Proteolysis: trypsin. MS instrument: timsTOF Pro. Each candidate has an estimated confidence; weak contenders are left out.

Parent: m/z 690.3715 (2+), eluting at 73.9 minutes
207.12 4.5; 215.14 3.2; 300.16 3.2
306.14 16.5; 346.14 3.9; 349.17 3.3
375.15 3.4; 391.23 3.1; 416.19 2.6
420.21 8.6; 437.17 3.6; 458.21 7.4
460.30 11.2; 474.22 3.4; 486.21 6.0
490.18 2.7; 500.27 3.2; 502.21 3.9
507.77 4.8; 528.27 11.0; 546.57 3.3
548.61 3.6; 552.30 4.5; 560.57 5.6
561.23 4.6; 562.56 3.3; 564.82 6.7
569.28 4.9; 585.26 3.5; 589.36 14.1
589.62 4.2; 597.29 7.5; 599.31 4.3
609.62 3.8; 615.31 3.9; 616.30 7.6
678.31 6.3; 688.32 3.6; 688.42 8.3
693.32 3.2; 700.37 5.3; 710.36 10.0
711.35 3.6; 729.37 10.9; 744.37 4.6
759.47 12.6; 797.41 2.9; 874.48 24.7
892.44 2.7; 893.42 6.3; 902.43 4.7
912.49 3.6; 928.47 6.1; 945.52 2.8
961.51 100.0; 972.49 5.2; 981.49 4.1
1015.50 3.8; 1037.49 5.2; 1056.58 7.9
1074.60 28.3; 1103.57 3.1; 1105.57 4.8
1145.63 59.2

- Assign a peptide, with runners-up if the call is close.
  AYAISDAVEILSK [confident, 99%]

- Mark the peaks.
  [(961.51, "y9"), (1145.63, "y11"), (1074.60, "y10"), (874.48, "y8"), (306.14, "b3"), (688.42, "y6"), (1056.58, "y10-H2O"), (1015.50, "b10-H2O")]